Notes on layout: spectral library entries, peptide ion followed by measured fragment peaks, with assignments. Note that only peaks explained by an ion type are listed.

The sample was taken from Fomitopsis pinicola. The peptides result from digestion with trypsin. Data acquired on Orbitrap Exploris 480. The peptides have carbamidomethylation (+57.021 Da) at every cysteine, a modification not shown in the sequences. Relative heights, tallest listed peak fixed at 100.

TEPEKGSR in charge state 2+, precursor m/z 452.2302
<peaks>
> 175.12:20 "y1"
> 203.10:62 "a2"
> 231.10:23 "b2"
> 319.17:15 "y3"
> 337.19:100 "y6 2+"
> 447.27:19 "y4"
> 576.31:21 "y5"
> 673.36:91 "y6"
</peaks>
Confidence in the match: firm

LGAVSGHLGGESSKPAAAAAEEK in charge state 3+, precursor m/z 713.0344
<peaks>
> 129.10:78 "y1-H2O"
> 130.09:7 "y1-NH3"
> 141.10:6 "PA-CO internal"
> 143.12:10 "a2"
> 147.11:14 "y1"
> 169.10:8 "PA internal"
> 171.11:35 "b2"
> 216.13:14 "SK internal"
> 240.14:7 "PAA internal"
> 242.15:41 "b3"
> 258.15:14 "y2-H2O"
> 276.16:11 "y2"
> 282.12:9 "SGH internal"
> 311.17:13 "PAAA internal"
> 382.21:7 "PAAAA internal"
> 387.19:5 "y3-H2O"
> 395.20:7 "SGHL internal"
> 429.22:24 "y9 2+"
> 453.25:7 "PAAAAA internal"
> 476.23:8 "y4"
> 547.28:9 "y5"
> 618.31:12 "y6"
> 622.33:14 "b7"
> 675.34:6 "y22 3+"
> 689.35:17 "y7"
> 735.42:9 "b8"
> 758.39:8 "y16 2+"
> 760.39:12 "y8"
> 826.92:6 "y17 2+"
> 827.41:10 "y17 2+ isotope"
> 855.43:10 "y18 2+"
> 857.43:100 "y9"
> 889.93:5 "y19-H2O 2+"
> 898.94:25 "y19 2+"
> 948.47:9 "y20 2+"
> 978.50:11 "b11"
> 984.00:6 "y21 2+"
> 1012.52:7 "y22 2+"
> 1047.53:6 "b12-H2O"
> 1065.52:7 "b12"
> 1124.58:6 "a13"
> 1134.56:10 "b13-H2O"
> 1152.57:9 "b13"
> 1280.65:10 "b14"
> 1402.67:10 "y15"
</peaks>
Confidence in the match: firm

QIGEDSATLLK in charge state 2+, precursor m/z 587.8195
<peaks>
> 129.10:35 "y1-H2O"
> 130.09:34 "y1-NH3"
> 141.07:10 "SA-H2O internal"
> 147.11:51 "y1"
> 159.08:28 "SA internal"
> 187.07:50 "GE internal"
> 214.16:100 "a2"
> 224.14:19 "b2-H2O"
> 225.12:23 "b2-NH3"
> 242.15:18 "b2"
> 242.18:6 "y2-H2O"
> 260.20:39 "y2"
> 284.09:8 "GED-H2O internal"
> 302.10:12 "GED internal"
> 373.28:25 "y3"
> 375.15:7 "DSAT internal"
> 474.33:18 "y4"
> 525.23:7 "b5-H2O"
> 545.37:14 "y5"
> 578.82:51 "p-H2O 2+"
> 632.40:34 "y6"
> 683.30:9 "b7-H2O"
> 747.43:46 "y7"
> 784.35:24 "b8-H2O"
> 897.43:13 "b9-H2O"
> 915.48:16 "y9-H2O"
> 933.49:96 "y9"
</peaks>
Confidence in the match: firm